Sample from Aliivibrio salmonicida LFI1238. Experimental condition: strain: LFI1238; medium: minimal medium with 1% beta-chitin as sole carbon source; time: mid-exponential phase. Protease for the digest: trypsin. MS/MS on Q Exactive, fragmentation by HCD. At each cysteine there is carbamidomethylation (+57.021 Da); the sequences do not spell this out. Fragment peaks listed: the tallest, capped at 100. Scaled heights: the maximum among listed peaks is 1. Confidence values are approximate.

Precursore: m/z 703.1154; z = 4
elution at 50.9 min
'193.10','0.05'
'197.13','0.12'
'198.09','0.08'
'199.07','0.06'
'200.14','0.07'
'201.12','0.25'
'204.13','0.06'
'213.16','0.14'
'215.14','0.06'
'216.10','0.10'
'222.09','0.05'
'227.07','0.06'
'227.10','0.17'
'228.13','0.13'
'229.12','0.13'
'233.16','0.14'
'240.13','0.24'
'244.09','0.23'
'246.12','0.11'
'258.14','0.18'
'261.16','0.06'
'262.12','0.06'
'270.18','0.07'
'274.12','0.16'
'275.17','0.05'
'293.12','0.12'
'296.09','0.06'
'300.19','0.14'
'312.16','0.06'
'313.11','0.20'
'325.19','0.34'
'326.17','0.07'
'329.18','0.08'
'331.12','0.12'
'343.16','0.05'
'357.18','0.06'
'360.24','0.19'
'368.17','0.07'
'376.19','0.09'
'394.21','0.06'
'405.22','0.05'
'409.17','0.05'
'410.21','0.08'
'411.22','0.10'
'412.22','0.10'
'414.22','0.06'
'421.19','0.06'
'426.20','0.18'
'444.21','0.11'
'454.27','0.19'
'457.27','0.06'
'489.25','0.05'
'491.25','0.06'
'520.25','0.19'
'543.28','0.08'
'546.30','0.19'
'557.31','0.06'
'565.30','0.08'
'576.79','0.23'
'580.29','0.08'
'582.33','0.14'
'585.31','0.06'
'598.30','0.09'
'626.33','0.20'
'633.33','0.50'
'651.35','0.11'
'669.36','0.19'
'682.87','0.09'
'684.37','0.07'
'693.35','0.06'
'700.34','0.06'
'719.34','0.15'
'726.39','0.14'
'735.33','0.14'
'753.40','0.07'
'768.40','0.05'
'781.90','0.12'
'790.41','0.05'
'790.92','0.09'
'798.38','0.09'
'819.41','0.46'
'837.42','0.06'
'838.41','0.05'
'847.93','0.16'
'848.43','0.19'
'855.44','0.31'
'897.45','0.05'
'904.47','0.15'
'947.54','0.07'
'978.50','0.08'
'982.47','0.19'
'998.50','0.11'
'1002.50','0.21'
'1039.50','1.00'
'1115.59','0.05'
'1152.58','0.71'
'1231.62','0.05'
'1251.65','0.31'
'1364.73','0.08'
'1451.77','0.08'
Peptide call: KEPVQSWFLDQSLVLGYWSGEGKR, 0.99
Mass error: +3.2 ppm; From protein: Aminotransferase class-V (VSAL_I0445, B6ELR7); Position in protein: 221-244; Protein's organism: Aliivibrio salmonicida; Order taken from the database: K1-E2, P3-V4, D10-Q11, G20-E21, G22-R24
Identified fragments: 360.24 -> y3+ | 546.30 -> y5+ | 633.33 -> y6+ | 819.41 -> y7+ | 410.21 -> y7++ | 982.47 -> y8+ | 1039.50 -> y9+ | 520.25 -> y9++ | 1152.58 -> y10+ | 576.79 -> y10++ | 1251.65 -> y11+ | 626.33 -> y11++ | 1364.73 -> y12+ | 682.87 -> y12++ | 1451.77 -> y13+ | 726.39 -> y13++ | 847.93 -> y15++ | 904.47 -> y16++ | 258.14 -> b2+ | 454.27 -> b4+ | 582.33 -> b5+ | 669.36 -> b6+ | 855.44 -> b7+ | 1002.50 -> b8+ | 1115.59 -> b9+ | 781.90 -> y14-NH3++ | 240.13 -> b2-H2O+ | 565.30 -> b5-NH3+ | 651.35 -> b6-H2O+ | 326.17 -> b6-H2O++ | 837.42 -> b7-H2O+ | 838.41 -> b7-NH3+ | 197.13 -> internal-PV | 198.09 -> internal-QS-H2O | 200.14 -> internal-VQ-CO | 201.12 -> internal-SL | 213.16 -> internal-LV | 216.10 -> internal-QS | 227.10 -> internal-EP | 228.13 -> internal-VQ | 229.12 -> internal-LD | 233.16 -> internal-FL-CO | 244.09 -> internal-DQ | 246.12 -> internal-SW-CO | 261.16 -> internal-FL | 270.18 -> internal-VLG | 274.12 -> internal-SW | 300.19 -> internal-SLV | 313.11 -> internal-DQS-H2O | 325.19 -> internal-PVQ | 329.18 -> internal-QSL | 331.12 -> internal-DQS | 357.18 -> internal-LDQ | 376.19 -> internal-FLD | 412.22 -> internal-PVQS | 421.19 -> internal-SWF | 444.21 -> internal-LDQS | 598.30 -> internal-PVQSW | 848.43 -> y15++ 13C